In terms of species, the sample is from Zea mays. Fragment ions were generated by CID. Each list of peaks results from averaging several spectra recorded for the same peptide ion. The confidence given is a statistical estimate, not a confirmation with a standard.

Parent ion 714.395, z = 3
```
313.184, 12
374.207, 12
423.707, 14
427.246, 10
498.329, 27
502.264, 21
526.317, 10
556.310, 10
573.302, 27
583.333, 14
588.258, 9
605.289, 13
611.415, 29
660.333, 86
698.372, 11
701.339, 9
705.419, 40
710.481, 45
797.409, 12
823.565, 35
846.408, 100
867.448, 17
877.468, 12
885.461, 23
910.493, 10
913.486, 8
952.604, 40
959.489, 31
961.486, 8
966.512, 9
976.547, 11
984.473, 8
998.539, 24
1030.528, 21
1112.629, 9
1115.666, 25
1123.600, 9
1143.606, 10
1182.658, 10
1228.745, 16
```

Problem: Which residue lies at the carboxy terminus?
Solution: Residue: arginine (R).

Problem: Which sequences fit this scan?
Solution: VVLDVGTGSGILAIWSAQAGAR, 0.99

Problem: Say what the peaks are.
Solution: 846.408 = y8, 660.333 = y7, 959.489 = y9, 573.302 = y6, 998.539 = b11, 885.461 = b10, 1030.528 = y10, 502.264 = y5, 867.448 = b10-H2O, 423.707 = y8++, 583.333 = b6, 374.207 = y4, 1182.658 = b13, 1143.606 = y11, 526.317 = b5, 427.246 = b4